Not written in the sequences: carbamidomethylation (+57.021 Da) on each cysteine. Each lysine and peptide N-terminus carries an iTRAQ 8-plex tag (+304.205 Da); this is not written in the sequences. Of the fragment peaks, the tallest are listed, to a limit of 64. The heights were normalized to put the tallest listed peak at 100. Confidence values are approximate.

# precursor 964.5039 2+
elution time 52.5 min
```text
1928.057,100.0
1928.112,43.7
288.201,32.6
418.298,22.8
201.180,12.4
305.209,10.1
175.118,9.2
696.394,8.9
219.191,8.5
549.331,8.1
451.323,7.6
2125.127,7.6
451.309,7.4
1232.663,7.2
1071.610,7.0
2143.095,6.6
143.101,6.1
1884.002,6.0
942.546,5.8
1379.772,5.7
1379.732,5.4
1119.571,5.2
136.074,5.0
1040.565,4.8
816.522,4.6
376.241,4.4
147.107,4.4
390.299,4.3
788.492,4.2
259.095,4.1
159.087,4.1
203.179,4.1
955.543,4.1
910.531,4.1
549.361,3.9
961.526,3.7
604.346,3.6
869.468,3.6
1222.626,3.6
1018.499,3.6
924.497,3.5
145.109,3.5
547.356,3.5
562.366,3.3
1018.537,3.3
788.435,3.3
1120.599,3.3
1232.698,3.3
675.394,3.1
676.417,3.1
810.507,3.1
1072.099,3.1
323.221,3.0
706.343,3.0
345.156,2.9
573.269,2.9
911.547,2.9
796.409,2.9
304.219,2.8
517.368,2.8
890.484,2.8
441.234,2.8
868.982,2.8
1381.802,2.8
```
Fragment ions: y(1) +R 175.118 | y(2) +L 288.201 | y(8) 788.435 | y(10) +ET 1018.499 | y(11) +T 1119.571 | y(12) +L 1232.663 | y(13) +F 1379.732 | b(1) +L 418.298 | b(2) +M 549.331 | b(3) +F 696.394 | b(5) +LT 910.531 | a(1) 390.299 | tag ion 305.209
Top hit: LMFLTETGAGSLDLR 99%
Calculated monoisotopic mass: 1927.0392 Da
Error: -23.8 ppm
Intensity explained: 26%
Protein: Uncharacterized protein (Ahy_B06g086101, A0A444YWS5)
Species: Arachis hypogaea
Stretches of unproven order: E6-T7, G8-D13

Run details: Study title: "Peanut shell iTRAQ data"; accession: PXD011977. Sample origin: Arachis hypogaea. Sample conditions: run type: fraction series; material: shell; extract: high-pH reversed-phase peptide fraction; itraq channels: mixed treatment conditions. The protein sample was treated with trypsin for digestion. Instrument of acquisition: TripleTOF 5600.